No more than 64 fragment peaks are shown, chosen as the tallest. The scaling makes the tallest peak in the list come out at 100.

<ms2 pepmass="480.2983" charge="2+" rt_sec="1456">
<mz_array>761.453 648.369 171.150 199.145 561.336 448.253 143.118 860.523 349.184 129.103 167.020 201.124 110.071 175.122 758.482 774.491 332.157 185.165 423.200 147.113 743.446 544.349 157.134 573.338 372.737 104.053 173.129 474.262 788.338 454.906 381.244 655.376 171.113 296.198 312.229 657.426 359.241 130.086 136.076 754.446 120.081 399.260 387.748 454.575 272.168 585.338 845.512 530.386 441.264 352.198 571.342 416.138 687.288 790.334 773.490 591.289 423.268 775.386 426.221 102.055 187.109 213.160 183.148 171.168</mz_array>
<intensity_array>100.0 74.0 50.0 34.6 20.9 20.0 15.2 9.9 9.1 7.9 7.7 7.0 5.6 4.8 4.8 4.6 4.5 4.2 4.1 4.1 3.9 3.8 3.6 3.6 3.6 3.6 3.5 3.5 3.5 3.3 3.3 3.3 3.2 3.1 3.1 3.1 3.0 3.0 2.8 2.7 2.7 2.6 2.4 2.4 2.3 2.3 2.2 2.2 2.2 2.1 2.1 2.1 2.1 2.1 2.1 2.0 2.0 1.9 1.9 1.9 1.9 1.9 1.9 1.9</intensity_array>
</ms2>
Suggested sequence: VVISLVSSR
Match probability: 99%
Competing matches: none close
PTMs: none | Formula: C42H78N12O13 | Calculated mass: 958.5811 Da | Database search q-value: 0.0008 | Order taken from the database: none
Fragment assignments: 175.12 y1 +R, 349.18 y3 +SS, 448.25 y4 +V, 561.34 y5 +L, 648.37 y6 +S, 761.45 y7 +I, 860.52 y8 +V, 199.15 b2 +VV, 312.23 b3 +I, 399.26 b4 +S, 332.16 y3-NH3, 272.17 y5-H2O++, 743.45 y7-H2O, 171.15 a2, 173.13 internal-IS-CO, 185.17 internal-VI-CO, 187.11 internal-VS, 201.12 internal-IS, 213.16 internal-VI

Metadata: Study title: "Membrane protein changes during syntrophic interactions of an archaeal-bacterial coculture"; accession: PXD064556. The study's record names Nitratidesulfovibrio vulgaris str. Hildenborough and Methanococcus maripaludis S2. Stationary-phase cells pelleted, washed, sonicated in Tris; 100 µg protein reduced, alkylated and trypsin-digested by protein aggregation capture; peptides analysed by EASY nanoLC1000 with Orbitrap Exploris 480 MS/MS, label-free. Experimental condition: treatment: monoculture; material: whole cells; medium: CCMA medium, anaerobic, 37 °C; time: stationary phase. The protease here was trypsin. The fragmentation method was HCD, and the measurements were made on Orbitrap Exploris 480.